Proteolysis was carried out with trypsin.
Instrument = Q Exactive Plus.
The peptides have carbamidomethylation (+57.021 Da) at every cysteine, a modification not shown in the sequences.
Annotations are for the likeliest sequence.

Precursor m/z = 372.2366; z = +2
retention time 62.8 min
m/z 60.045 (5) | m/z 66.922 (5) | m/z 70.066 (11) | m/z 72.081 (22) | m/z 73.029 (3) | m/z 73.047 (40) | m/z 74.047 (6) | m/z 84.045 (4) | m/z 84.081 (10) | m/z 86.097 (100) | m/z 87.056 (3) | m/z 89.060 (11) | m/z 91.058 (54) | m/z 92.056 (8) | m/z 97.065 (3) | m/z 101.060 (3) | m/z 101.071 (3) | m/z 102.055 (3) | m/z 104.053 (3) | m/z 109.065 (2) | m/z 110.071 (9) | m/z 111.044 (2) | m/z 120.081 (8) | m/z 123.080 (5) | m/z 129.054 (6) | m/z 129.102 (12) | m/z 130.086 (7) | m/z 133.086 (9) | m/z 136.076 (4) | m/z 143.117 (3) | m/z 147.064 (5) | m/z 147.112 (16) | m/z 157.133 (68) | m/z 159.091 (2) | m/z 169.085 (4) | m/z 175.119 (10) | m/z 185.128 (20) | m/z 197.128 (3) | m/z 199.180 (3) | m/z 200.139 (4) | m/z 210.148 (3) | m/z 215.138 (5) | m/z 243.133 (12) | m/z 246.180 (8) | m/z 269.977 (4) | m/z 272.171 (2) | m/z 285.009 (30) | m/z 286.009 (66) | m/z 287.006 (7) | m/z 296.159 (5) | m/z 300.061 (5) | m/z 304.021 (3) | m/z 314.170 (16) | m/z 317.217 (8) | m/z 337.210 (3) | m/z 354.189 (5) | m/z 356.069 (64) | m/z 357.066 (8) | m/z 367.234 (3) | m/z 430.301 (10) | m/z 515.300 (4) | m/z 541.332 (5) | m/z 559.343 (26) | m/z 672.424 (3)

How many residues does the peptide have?
The peptide has 7 residues.

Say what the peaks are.
y1 (147.11) | y2 (246.18) | y3 (317.22) | y4 (430.30) | y5 (559.34) | y6 (672.42) | b2 (185.13) | b3 (314.17) | y1-H2O (129.10) | y1-NH3 (130.09) | y5-H2O (541.33) | b3-H2O (296.16) | a2 (157.13) | imm V (72.08) | imm E-H2O (84.05) | imm K-NH3 (84.08) | imm L/I (86.10) | imm E (102.06)

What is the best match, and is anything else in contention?
ALELAVK
Match confidence: very strong, 99%
Runners-up: none found